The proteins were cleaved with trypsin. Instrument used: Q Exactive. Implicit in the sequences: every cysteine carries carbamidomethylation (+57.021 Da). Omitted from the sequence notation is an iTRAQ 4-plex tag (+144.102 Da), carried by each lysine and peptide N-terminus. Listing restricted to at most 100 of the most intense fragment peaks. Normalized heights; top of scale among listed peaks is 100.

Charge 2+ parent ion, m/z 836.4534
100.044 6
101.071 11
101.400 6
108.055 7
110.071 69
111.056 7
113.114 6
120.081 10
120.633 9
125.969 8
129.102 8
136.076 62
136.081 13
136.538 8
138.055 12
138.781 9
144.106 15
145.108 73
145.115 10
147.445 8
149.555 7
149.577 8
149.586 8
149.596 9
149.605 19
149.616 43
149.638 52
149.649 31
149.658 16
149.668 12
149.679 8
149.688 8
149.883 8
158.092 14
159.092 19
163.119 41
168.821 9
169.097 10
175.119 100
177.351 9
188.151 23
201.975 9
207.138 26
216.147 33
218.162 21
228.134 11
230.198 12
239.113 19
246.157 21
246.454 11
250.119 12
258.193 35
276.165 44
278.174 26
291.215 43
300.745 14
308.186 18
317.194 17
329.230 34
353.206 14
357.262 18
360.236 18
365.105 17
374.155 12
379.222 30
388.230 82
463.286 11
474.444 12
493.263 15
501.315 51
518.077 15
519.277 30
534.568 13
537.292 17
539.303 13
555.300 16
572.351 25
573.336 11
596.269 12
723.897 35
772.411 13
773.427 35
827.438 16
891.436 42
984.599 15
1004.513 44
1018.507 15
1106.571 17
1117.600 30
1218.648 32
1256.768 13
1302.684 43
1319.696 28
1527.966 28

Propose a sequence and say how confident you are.
AHTTLLGLANMETR (confidence 99%)

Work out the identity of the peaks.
{"175.119": "y1+", "145.108": "intact tag", "110.071": "imm(H)", "276.165": "y2+", "1004.513": "y9+", "1302.684": "y12-NH3+", "891.436": "y8+", "216.147": "b1+", "1218.648": "y11+", "1117.600": "y10+", "1319.696": "y12+", "188.151": "a1+", "537.292": "b4-H2O+", "827.438": "prec-H2O++", "555.300": "b4+", "158.092": "y1-NH3+", "353.206": "b2+"}

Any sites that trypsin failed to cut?
The peptide contains none.